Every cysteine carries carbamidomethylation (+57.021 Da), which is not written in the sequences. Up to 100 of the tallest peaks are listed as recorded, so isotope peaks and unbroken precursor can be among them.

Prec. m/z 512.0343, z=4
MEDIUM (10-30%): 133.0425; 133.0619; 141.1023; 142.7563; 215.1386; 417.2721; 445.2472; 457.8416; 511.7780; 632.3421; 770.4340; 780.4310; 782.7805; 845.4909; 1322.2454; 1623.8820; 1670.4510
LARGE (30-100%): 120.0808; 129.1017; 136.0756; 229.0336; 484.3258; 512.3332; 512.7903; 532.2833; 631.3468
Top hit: KITGCASPGKTVTIVVRGSN
Reliability: tentative
Explained peaks:
133.06	y1
532.28	y5
631.35	y6
845.49	y8
133.04	C(cam) immonium

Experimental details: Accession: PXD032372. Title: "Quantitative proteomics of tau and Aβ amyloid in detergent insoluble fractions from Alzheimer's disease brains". The specimen is from Homo sapiens. Conditions of this sample: material: frontal cortex; clinical group: Alzheimer's disease. Digest: Lys-N. Mass spectrometer: Orbitrap Eclipse. Fragmentation method: HCD.